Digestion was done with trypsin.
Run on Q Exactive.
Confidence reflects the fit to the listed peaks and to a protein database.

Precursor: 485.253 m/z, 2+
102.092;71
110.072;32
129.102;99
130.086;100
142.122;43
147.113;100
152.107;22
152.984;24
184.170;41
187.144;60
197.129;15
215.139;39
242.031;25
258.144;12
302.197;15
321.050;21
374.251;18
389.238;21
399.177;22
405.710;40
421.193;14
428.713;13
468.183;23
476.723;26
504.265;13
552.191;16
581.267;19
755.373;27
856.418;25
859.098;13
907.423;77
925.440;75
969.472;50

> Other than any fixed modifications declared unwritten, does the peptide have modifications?
No, none to report.

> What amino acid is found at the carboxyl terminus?
Lysine (K)

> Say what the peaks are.
147.113 -> y1 | 389.238 -> y3 | 504.265 -> y4 | 755.373 -> y6 | 856.418 -> y7 | 428.713 -> y7^2 | 215.139 -> b2 | 581.267 -> b5 | 129.102 -> y1-H2O | 130.086 -> y1-NH3 | 258.144 -> y2-H2O | 197.129 -> b2-H2O | 187.144 -> a2 | 468.183 -> internal TNHD | 110.072 -> immonium H

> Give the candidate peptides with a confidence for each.
LTNHDLEK
Probability correct: 99%
Other candidates: n/a

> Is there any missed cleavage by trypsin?
None present.

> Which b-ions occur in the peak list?
b2 and b5.

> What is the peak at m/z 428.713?
At m/z 428.713: y7^2, corresponding to the last 7 residues (TNHDLEK), charge 2+.